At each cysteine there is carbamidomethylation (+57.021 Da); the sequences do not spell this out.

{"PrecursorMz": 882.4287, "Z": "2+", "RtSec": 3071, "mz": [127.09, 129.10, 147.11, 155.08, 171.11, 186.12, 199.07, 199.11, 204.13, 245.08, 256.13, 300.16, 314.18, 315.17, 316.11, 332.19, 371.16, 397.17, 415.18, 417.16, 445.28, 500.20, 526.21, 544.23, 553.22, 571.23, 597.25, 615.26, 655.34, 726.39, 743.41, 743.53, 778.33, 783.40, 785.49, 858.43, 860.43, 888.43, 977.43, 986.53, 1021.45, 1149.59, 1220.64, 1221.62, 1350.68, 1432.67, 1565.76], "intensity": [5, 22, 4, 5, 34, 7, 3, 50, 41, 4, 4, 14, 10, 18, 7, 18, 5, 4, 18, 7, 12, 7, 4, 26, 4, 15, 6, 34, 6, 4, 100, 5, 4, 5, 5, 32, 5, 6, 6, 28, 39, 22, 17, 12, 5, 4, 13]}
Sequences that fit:
- (+26.02)-TATDEAYKDPSNLQGK, 85%
Calculated monoisotopic mass: 1762.8374 Da
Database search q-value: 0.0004
Measured neutral mass: 1762.843 Da
Identified fragments: 147.11 [y_1], 204.13 [y_2], 332.19 [y_3], 445.28 [y_4], 743.41 [y_7], 858.43 [y_8], 986.53 [y_9], 1149.59 [y_10], 1220.64 [y_11], 1565.76 [y_14], 199.11 [b_2], 300.16 [b_3], 415.18 [b_4], 544.23 [b_5], 615.26 [b_6], 778.33 [b_7], 1021.45 [b_9], 1432.67 [b_13], 129.10 [y_1-H2O], 186.12 [y_2-H2O], 314.18 [y_3-H2O], 315.17 [y_3-NH3], 726.39 [y_7-NH3], 397.17 [b_4-H2O], 526.21 [b_5-H2O], 597.25 [b_6-H2O], 171.11 [a_2], 245.08 [int. DE], 316.11 [int. DEA], 417.16 [int. ATDE]

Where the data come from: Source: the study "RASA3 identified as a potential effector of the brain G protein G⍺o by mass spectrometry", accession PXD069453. Organism of origin: Mus musculus. Conditions of this sample: material: whole brain lysate immunoprecipitate; treatment: anti-Gαo IP, GDP; dose: 100 µM nucleotide; extract: gel plug in-gel tryptic digest. Proteins were subjected to digestion with trypsin. Mass spectrometer used: Q Exactive Plus.